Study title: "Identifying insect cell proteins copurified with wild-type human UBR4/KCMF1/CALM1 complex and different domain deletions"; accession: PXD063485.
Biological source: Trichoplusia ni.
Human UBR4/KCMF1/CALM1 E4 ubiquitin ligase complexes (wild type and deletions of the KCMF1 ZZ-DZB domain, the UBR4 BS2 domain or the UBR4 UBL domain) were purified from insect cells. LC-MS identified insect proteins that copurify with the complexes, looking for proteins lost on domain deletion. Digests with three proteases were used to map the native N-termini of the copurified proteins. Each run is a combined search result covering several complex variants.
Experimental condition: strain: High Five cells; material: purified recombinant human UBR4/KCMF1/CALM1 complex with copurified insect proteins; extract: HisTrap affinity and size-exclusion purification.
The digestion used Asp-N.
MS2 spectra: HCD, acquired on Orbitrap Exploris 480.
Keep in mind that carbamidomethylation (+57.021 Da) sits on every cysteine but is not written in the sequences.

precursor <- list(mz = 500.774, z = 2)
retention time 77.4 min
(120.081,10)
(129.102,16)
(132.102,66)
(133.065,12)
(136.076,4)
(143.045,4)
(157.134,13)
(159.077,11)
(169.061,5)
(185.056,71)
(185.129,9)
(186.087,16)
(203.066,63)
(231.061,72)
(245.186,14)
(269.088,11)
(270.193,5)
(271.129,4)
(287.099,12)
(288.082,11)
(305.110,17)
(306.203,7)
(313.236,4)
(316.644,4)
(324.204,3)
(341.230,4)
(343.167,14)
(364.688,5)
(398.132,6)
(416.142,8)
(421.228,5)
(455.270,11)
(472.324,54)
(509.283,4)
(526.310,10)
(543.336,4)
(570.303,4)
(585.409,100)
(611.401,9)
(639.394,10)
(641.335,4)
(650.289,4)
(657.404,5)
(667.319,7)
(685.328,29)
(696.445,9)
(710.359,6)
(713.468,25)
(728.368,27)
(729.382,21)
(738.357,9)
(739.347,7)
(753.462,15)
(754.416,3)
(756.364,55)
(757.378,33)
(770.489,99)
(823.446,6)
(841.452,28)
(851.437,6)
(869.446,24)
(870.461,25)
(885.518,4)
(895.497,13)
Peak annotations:
132.102 → y1 +L
245.186 → y2 +L
472.324 → y4 +RA
585.409 → y5 +L
713.468 → y6 +Q
770.489 → y7 +G
885.518 → y8 +D
231.061 → b2 +DD
288.082 → b3 +G
416.142 → b4 +Q
685.328 → b6 +LR
343.167 → b6++
756.364 → b7 +A
869.446 → b8 +L
696.445 → y6-NH3
753.462 → y7-NH3
398.132 → b4-H2O
667.319 → b6-H2O
738.357 → b7-H2O
851.437 → b8-H2O
203.066 → a2
728.368 → a7
841.452 → a8
157.134 → internal AL-CO
185.129 → internal AL
186.087 → internal GQ
270.193 → internal LR
341.230 → internal LRA
455.270 → internal GQLR
Top candidate: DDGQLRALL
Certainty: firm
Other candidates: none
Modified residues: none
Elemental formula: C42H73N13O15
Stretches of unproven order: none